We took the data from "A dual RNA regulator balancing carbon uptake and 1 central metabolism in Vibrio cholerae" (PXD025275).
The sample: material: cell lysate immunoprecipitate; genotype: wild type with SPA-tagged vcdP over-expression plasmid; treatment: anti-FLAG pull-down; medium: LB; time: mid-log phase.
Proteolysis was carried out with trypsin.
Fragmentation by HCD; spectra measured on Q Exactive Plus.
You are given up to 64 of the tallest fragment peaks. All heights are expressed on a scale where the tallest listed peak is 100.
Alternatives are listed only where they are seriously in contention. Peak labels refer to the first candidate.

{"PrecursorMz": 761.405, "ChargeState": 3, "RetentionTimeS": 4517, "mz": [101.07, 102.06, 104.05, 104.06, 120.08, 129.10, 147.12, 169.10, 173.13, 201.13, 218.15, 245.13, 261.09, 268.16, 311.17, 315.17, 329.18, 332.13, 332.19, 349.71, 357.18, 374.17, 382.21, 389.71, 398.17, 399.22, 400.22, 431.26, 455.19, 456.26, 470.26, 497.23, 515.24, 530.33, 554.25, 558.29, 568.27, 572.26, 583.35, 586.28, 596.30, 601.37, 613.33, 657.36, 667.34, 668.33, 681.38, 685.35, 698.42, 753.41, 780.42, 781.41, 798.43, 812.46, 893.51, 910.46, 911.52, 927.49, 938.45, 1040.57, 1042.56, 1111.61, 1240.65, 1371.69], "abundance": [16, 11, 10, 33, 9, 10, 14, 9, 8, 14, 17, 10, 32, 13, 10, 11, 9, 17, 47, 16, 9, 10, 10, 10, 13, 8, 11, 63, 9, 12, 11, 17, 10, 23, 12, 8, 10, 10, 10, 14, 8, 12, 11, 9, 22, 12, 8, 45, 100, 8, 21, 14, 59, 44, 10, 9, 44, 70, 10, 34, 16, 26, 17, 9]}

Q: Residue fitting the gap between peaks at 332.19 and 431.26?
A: For a gap of 99.07, the match is valine (V), with residue mass 99.07.

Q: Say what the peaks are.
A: 332.19 (y3 +NAK) | 431.26 (y4 +V) | 530.33 (y5 +V) | 601.37 (y6 +A) | 698.42 (y7 +P) | 349.71 (y7 2+) | 812.46 (y8 +N) | 927.49 (y9 +D) | 1040.57 (y10 +L) | 1111.61 (y11 +A) | 1240.65 (y12 +E) | 1371.69 (y13 +M) | 329.18 (b3 +LSQ) | 400.22 (b4 +A) | 515.24 (b5 +D) | 586.28 (b6 +A) | 685.35 (b7 +V) | 798.43 (b8 +L) | 911.52 (b9 +L) | 1042.56 (b10 +M) | 910.46 (y9-NH3) | 311.17 (b3-H2O) | 382.21 (b4-H2O) | 497.23 (b5-H2O) | 568.27 (b6-H2O) | 667.34 (b7-H2O) | 780.42 (b8-H2O) | 781.41 (b8-NH3) | 893.51 (b9-H2O) | 657.36 (a7) | 245.13 (internal LM) | 261.09 (internal ME) | 268.16 (internal PAV) | 332.13 (internal MEA) | 357.18 (internal ADAV) | 374.17 (internal LME) | 398.17 (internal DNPA) | 399.22 (internal DAVL)

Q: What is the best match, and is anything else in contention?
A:
#1 LSQADAVLLMEALDNPAVVNAK - very high

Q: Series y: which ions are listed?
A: y3, y4, y5, y6, y7, y8, y9, y10, y11, y12 and y13.